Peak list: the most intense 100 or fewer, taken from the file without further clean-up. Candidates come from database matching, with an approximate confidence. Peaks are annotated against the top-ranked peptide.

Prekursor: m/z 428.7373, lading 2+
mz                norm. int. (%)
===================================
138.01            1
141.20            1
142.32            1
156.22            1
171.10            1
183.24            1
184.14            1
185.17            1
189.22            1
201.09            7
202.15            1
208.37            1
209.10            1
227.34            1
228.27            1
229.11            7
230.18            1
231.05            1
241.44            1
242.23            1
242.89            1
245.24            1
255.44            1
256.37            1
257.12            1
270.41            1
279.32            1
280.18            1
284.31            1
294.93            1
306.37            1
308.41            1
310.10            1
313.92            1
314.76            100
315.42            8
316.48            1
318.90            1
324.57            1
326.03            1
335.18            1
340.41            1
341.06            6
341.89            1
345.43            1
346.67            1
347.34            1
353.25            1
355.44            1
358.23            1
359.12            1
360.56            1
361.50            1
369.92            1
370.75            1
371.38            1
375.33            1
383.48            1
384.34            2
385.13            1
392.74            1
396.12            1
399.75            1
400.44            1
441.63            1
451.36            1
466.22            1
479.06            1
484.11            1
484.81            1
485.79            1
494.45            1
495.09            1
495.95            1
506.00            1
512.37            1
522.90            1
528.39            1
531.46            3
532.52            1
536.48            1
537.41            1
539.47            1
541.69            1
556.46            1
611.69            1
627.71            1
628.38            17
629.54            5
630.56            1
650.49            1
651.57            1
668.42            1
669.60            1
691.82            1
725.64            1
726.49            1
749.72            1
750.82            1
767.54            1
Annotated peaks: 201.09 is a2; 229.11 is b2; 314.76 is y5^2; 531.46 is y4; 532.52 is y4 M+1; 628.38 is y5; 629.54 is y5 M+1
Candidate sequences:
  DLPWRVA [secure, 99%]
Modifications: none; Theoretical neutral mass: 855.4603 Da; Protein: Threonine--tRNA ligase, cytoplasmic (ths1, P87144); Protein positions: 397-403; Protein's organism: Schizosaccharomyces pombe; Stretches of unproven order: D1-L2, W4-A7

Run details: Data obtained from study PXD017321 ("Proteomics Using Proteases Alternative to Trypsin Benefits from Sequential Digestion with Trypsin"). The sample under study is from Schizosaccharomyces pombe OY26. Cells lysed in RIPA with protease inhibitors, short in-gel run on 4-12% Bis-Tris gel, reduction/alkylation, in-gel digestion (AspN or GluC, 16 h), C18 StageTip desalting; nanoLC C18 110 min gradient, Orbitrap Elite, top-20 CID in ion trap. Experimental condition: strain: oy26; material: whole cell lysate; extract: in-gel digest with AspN. Digestion enzyme: Asp-N. Fragment spectra were generated by CID and measured on LTQ Orbitrap Elite. Fragment masses are of low resolution, good to about 0.5 m/z.